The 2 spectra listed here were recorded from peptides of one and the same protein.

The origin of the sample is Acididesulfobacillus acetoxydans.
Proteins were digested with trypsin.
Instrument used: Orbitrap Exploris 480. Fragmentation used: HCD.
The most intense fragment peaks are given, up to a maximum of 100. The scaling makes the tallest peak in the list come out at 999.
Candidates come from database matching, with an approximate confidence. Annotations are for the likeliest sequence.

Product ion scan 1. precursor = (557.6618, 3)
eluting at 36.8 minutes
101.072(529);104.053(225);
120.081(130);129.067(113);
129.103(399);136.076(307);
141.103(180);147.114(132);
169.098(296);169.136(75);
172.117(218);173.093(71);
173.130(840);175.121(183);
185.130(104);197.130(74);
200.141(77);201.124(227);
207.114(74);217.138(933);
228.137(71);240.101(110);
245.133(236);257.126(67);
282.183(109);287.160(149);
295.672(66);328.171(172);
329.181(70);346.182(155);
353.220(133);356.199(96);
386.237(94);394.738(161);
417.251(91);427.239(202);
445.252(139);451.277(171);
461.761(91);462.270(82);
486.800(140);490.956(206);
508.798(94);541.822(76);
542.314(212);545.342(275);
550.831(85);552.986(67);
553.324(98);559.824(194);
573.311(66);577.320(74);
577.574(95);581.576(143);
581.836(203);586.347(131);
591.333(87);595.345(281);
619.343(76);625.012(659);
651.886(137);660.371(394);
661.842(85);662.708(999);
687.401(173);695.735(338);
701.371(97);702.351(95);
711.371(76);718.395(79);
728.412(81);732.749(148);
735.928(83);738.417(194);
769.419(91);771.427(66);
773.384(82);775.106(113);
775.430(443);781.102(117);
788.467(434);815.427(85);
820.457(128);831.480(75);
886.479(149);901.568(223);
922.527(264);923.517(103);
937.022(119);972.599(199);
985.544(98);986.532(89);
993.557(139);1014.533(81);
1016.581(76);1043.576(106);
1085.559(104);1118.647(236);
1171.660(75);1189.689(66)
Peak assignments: 147.114 y1 | 922.527 y7 | 461.761 y7²⁺ | 1118.647 y9 | 559.824 y9²⁺ | 1189.689 y10 | 595.345 y10²⁺ | 651.886 y11²⁺ | 687.401 y12²⁺ | 735.928 y13²⁺ | 490.956 y13³⁺ | 201.124 b2 | 553.324 b6 | 993.557 b10 | 129.103 y1-H2O | 660.371 y5-H2O | 1171.660 y10-H2O | 173.130 a2 | 282.183 internal-LPA | 353.220 internal-PAIA | 120.081 immonium F
Ranking:
1. SLPAIAPVPFRDIFK: near certain
Apparently also in the isolation window: MITVQQVITDRDTLAQALKDKIER, charge 5, m/z 557.91; its peaks: 175.121 y1 | 245.133 b2 | 346.182 b3 | 417.251 y3 | 445.252 b4 | 545.342 y4 | 573.311 b5 | 701.371 b6 | 788.467 y6

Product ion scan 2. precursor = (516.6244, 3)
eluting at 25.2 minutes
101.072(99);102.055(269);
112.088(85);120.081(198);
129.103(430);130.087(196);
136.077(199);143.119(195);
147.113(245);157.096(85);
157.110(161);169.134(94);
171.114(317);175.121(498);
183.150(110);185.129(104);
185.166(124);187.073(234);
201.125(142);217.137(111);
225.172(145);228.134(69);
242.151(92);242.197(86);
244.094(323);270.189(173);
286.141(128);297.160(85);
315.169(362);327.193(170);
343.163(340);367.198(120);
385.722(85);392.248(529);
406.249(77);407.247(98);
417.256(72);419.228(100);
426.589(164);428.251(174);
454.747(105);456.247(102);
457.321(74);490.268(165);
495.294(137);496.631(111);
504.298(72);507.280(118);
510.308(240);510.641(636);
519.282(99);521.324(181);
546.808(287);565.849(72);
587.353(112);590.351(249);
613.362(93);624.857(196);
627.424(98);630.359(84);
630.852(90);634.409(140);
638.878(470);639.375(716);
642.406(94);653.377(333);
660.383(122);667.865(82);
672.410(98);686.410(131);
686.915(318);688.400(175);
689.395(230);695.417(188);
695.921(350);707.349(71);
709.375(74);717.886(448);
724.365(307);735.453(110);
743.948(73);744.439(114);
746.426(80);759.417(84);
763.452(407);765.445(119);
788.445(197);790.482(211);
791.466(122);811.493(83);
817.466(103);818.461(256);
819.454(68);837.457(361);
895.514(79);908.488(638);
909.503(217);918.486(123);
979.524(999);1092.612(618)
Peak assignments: 147.113 y1 | 367.198 y3 | 495.294 y4 | 724.365 y6 | 837.457 y7 | 419.228 y7²⁺ | 908.488 y8 | 454.747 y8²⁺ | 979.524 y9 | 490.268 y9²⁺ | 1092.612 y10 | 546.808 y10²⁺ | 624.857 y12²⁺ | 717.886 y14²⁺ | 171.114 b2 | 456.247 b5 | 129.103 y1-H2O | 130.087 y1-NH3 | 709.375 y14-NH3²⁺ | 143.119 a2 | 428.251 a5 | 244.094 internal-GEG | 286.141 internal-EGV | 343.163 internal-LND | 102.055 immonium E | 136.077 immonium Y
Ranking:
1. IGEGVIAALNDKGYK: near certain

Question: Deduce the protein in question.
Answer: Lactate utilization protein B (DEACI_1652, A0A8S0W7P8).

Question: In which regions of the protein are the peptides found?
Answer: SLPAIAPVPFRDIFK (447-461), IGEGVIAALNDKGYK (489-503).

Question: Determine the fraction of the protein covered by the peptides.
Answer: 4% coverage, from 30 of 722 residues.